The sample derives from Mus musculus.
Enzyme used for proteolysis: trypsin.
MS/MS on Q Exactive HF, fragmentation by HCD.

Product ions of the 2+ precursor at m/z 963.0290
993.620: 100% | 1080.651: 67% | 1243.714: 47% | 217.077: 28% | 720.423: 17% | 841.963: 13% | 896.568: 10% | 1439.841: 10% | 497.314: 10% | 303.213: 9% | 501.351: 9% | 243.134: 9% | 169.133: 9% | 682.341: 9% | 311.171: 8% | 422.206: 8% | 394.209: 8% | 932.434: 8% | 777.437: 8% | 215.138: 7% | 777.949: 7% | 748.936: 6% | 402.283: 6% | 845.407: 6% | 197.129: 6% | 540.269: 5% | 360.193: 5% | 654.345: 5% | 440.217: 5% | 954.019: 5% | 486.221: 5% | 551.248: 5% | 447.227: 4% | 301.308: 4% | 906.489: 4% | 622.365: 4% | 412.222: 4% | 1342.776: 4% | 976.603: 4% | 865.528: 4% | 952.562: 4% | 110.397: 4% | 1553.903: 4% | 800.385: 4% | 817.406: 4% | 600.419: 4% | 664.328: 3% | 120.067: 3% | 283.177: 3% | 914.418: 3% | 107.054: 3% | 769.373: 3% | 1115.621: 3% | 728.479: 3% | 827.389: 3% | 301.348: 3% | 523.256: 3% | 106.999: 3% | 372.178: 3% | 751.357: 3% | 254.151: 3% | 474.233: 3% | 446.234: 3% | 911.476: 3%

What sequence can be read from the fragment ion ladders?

The uncharged mass of the precursor at m/z 963.0290 (2+) is 1924.043 Da.

y ladder, read from the C-terminal end, beginning with water plus a proton (19.018):
y2 303.213: +284.195 = tentatively K + R, order unknown
y3 402.283: +99.070 = V
y4 501.351: +99.068 = V
y5 600.419: +99.068 = V
y6 728.479: +128.060 = Q
y8 896.568: +168.089 = tentatively A + P, order unknown
y9 993.620: +97.052 = P
y10 1080.651: +87.031 = S
y11 1243.714: +163.063 = Y
y12 1342.776: +99.062 = V
y13 1439.841: +97.065 = P
y ion 1553.903: +114.062 = tentatively N, or G + G
Remainder from the last y ion to MH+: 371.15 = residues not identified by this step

b ladder (N-terminus first), start = proton (1.007):
b2 243.134: +242.127 = tentatively E + L/I, or K + N, order unknown
b3 372.178: +129.044 = E
b ion 486.221: +114.043 = tentatively N, or G + G
b ion 682.341: +196.120 = tentatively P + V, order unknown
b ion 845.407: +163.066 = Y
b ion 932.434: +87.027 = S

Result: [242.127]E[114.043]PVYSP[168.089]QVVV[284.195], incomplete where a mass is shown.

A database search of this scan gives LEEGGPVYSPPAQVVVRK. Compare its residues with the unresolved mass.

Gap 242.127 -> LE (242.127)
Gap 114.043 -> GG (114.043)
Gap 168.089 -> PA (168.090)
Gap 284.195 -> RK (284.196)
Its calculated mass is 1924.042 Da, and the precursor gives 1924.043.

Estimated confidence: secure
Peaks accounted for:
y2	303.213
y3	402.283
y4	501.351
y5	600.419
y6	728.479
y8	896.568
y9	993.620
y9^2	497.314
y10	1080.651
y11	1243.714
y11^2	622.365
y12	1342.776
y13	1439.841
y13^2	720.423
y14^2	748.936
y15	1553.903
y15^2	777.437
y16^2	841.963
y17^2	906.489
b2	243.134
b3	372.178
b5	486.221
b7	682.341
b8	845.407
b9	932.434
y9-NH3	976.603
b7-H2O	664.328
b8-H2O	827.389
b9-H2O	914.418
a2	215.138
a7	654.345
a8	817.406
parent-H2O^2	954.019
PV-CO internal	169.133
PV internal	197.129
GPV internal	254.151
GGPV internal	311.171
PVY internal	360.193
PPAQ internal	394.209
PVYS internal	447.227